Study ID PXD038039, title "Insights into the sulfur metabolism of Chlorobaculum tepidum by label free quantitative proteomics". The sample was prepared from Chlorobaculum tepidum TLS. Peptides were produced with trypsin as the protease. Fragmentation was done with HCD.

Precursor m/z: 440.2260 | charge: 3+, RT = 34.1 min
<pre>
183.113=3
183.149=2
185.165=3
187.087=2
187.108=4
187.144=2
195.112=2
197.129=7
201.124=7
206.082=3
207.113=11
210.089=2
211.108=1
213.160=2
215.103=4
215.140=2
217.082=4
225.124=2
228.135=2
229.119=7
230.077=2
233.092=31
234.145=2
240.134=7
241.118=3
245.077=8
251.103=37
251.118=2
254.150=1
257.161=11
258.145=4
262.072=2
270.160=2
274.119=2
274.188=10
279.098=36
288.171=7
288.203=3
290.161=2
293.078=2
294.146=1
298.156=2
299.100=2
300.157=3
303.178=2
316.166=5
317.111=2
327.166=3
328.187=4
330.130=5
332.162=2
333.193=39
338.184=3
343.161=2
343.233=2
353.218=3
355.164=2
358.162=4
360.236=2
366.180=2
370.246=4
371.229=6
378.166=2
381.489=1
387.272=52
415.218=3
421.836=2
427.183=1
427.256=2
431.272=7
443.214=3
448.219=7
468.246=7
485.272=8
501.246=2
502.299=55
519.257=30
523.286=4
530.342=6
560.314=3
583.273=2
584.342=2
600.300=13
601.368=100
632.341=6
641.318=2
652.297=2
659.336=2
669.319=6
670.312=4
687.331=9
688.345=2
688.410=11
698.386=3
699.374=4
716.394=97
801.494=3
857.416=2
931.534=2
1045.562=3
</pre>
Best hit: KEINDSIADWK
Estimated probability: 0.99
Formula: C58H91N15O20
Calculated mass: 1317.6565 Da
Mass error: -0.2 ppm
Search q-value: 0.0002
Protein's organism: Chlorobaculum tepidum
Fragment matches: 333.193 -> y2, 519.257 -> y4, 600.300 -> b5, 687.331 -> b6, 485.272 -> b4, 468.246 -> b4-NH3, 448.219 -> y3, 240.134 -> b2-H2O, 632.341 -> y5, 371.229 -> b3, 669.319 -> b6-H2O, 316.166 -> y2-NH3, 258.145 -> b2, 670.312 -> b6-NH3, 300.157 -> internal-IAD, 353.218 -> b3-H2O, 241.118 -> b2-NH3, 343.161 -> internal-IND, 501.246 -> y4-H2O, 583.273 -> b5-NH3, 659.336 -> a6, 343.233 -> a3, 317.111 -> internal-NDS, 299.100 -> internal-NDS-H2O
Likely interfering peptide: YDVDIVR [z=2] - 274.188 -> y2, 279.098 -> b2, 378.166 -> b3, 387.272 -> y3, 502.299 -> y4, 601.368 -> y5, 716.394 -> y6